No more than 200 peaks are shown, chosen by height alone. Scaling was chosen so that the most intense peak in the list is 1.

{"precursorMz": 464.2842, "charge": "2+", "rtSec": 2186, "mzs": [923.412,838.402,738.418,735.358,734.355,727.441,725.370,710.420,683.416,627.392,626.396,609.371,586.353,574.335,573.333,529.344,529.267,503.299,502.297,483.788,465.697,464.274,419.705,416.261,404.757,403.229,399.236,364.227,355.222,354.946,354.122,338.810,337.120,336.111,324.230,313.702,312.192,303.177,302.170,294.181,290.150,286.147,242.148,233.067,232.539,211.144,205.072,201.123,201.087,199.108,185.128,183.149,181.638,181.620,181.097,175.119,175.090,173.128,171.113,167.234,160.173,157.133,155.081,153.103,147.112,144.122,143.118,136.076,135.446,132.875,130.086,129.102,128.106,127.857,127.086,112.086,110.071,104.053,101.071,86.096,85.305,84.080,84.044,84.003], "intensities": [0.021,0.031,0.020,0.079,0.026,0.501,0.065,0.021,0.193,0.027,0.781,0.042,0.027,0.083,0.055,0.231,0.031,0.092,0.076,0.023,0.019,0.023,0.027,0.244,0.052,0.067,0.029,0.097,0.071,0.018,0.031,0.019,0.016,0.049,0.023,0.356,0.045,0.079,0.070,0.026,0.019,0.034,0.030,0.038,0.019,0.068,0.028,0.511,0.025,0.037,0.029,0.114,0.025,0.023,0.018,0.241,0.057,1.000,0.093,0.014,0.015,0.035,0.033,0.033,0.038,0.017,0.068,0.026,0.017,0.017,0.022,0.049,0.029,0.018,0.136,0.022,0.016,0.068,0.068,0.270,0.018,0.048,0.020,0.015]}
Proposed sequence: TVTPIIQR (confidence 0.99)
Modified residues: none
Bonds covered: 6 of 7
Species: Arabidopsis thaliana
Observed mass: 926.554 Da
Order not shown by the fragments: T1-V2
Peaks accounted for: 175.12 y(1) +R | 303.18 y(2) +Q | 416.26 y(3) +I | 529.34 y(4) +I | 626.40 y(5) +P | 313.70 y(5)²⁺ | 727.44 y(6) +T | 364.23 y(6)²⁺ | 201.12 b(2) +TV | 302.17 b(3) +T | 286.15 y(2)-NH3 | 399.24 y(3)-NH3 | 609.37 y(5)-NH3 | 710.42 y(6)-NH3 | 355.22 y(6)-H2O²⁺ | 404.76 y(7)-H2O²⁺ | 173.13 a(2) | 171.11 internal TP-CO | 181.10 internal TP-H2O | 183.15 internal PI-CO | 199.11 internal TP | 211.14 internal PI | 242.15 internal IQ | 294.18 internal TPI-H2O | 312.19 internal TPI | 324.23 internal PII | 84.04 imm Q-NH3 | 86.10 imm L/I | 101.07 imm Q | 112.09 imm R-NH3

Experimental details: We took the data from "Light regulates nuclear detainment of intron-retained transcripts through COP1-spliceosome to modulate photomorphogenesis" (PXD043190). Sample organism: Arabidopsis thaliana. Recorded for this sample: genotype: DCS3 overexpression (HA tag); treatment: immunoprecipitation bait DCS3 (HA tag). Peptides were produced with trypsin as the protease. Instrument: Orbitrap Fusion (fragmentation by HCD).